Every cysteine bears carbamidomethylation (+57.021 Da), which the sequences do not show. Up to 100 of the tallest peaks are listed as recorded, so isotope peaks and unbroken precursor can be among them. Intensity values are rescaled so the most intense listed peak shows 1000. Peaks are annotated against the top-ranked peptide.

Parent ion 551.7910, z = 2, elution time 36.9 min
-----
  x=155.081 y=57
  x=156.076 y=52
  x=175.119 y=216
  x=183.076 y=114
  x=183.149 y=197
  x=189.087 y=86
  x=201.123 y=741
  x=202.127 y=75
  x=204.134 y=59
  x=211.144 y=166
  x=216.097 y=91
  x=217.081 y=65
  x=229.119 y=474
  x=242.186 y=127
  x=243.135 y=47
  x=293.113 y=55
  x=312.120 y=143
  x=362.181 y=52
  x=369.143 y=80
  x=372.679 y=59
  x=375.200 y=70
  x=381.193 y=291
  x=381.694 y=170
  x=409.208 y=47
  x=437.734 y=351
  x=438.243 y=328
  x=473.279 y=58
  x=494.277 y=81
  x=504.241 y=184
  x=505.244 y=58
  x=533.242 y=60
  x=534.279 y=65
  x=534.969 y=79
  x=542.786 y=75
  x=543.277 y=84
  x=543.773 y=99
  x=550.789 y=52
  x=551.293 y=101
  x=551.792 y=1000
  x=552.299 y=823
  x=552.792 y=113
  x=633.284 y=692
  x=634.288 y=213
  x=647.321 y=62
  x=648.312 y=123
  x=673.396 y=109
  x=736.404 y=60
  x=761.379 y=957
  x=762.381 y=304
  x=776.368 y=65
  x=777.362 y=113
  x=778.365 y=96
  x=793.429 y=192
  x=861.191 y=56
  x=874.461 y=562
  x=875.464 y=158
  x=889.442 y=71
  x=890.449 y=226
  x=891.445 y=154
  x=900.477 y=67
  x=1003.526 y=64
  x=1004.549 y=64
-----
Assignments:
- 175.119: y1
- 201.123: a2
- 202.127: a2 isotope
- 229.119: b2
- 242.186: int. IK
- 372.679: y6-NH3^2+
- 375.200: y3
- 381.193: y6^2+
- 381.694: y6^2+ isotope
- 437.734: y7^2+
- 494.277: y8^2+
- 504.241: y4
- 505.244: y4 isotope
- 542.786: parent-H2O^2+
- 543.277: parent-NH3^2+
- 551.792: parent^2+
- 633.284: y5
- 634.288: y5 isotope
- 761.379: y6
- 762.381: y6 isotope
- 874.461: y7
- 875.464: y7 isotope
ID: DIIKEEAER
Confidence in the match: 99%
PTMs: none; Elemental formula: C46H79N13O18; Precursor error: +0.8 ppm; Explained intensity: 60%; Backbone bonds with an ion: 7 of 8; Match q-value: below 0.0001; Protein: Small ribosomal subunit protein uS2 (rpsB, O67809); Stretches of unproven order: A7-E8

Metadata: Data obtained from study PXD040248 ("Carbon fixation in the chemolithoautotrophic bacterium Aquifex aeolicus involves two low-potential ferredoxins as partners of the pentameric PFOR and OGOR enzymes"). This one is from Aquifex aeolicus. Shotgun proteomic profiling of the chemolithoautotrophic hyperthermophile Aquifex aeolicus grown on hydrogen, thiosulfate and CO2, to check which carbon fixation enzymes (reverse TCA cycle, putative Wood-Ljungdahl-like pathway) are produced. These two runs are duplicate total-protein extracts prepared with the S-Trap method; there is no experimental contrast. Cells lysed, total soluble and membrane proteins solubilised in 5% SDS, trypsin digested on S-Trap micro columns; nano-LC C18 (EASY-spray) on Q Exactive Plus, top-10 data-dependent acquisition, Proteome Discoverer/Sequest search. Recorded for this sample: strain: VF5; material: cells; medium: SME mineral medium with thiosulfate under H2/CO2; time: late exponential phase; extract: total protein extract (5% SDS), S-Trap digestion. The protease used was trypsin. The spectra were recorded with HCD fragmentation.